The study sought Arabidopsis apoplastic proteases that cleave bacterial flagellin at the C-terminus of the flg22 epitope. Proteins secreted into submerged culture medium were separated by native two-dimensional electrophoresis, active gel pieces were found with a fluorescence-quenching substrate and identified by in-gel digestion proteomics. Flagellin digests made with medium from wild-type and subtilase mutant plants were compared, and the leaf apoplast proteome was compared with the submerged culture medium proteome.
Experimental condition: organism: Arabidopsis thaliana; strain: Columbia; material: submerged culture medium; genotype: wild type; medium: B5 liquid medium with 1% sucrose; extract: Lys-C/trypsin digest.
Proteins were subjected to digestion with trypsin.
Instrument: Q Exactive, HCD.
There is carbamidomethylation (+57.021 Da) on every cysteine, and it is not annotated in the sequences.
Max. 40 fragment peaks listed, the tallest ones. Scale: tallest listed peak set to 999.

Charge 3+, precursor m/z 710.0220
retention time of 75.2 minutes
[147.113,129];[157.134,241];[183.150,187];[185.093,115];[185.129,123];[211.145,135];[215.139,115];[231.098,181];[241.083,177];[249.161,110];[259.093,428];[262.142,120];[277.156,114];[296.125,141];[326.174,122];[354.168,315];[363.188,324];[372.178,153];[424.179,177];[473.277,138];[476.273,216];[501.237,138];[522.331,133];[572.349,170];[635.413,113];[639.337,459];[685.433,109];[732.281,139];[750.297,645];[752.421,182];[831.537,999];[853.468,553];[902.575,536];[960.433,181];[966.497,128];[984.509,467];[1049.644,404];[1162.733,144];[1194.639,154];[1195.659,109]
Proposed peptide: ALPSESSFDPLMTLYLTDK - 99%
Bond coverage: 10 of 18
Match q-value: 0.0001
Neutral mass: 2127.044 Da
Residues whose order the peaks leave open: A1-L2, P3-D9, P10-L11
Peak assignments: 853.468 (y7) | 984.509 (y8) | 639.337 (y5) | 363.188 (y3) | 157.134 (a2) | 476.273 (y4) | 752.421 (y6) | 1194.639 (y10) | 147.113 (y1) | 966.497 (y8-H2O) | 185.129 (b2) | 326.174 (internal DPL) | 262.142 (y2)
Looks chimeric with: EELFAPVLYVLK/2 at m/z 710.91, with 259.093 (b2) | 372.178 (b3) | 522.331 (y4) | 635.413 (y5) | 831.537 (y7) | 902.575 (y8) | 1049.644 (y9) | 1162.733 (y10)